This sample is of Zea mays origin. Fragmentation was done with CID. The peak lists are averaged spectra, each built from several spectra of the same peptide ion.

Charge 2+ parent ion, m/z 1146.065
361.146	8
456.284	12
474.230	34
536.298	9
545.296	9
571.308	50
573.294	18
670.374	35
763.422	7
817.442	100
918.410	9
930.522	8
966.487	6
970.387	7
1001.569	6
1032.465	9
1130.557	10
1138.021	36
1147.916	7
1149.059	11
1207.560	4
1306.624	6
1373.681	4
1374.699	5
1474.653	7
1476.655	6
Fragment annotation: 361.146 = b(3) | 456.284 = y(4) | 474.230 = b(4) | 545.296 = a(5) | 571.308 = y(5) | 573.294 = b(5) | 670.374 = y(6) | 817.442 = y(7) | 918.410 = b(8) | 930.522 = y(8) | 1001.569 = y(9) | 1032.465 = b(9) | 1373.681 = y(12) | 1374.699 = y(12) isotope | 1474.653 = b(13)
Potential peptides:
  TC(+57.02)VLVSEENEEAIFVDPALR	99%
Mods: carbamidomethylation on C2; Theoretical neutral mass: 2290.1151 Da; Share of listed intensity explained: 74%; Backbone bonds with an ion: 11 of 19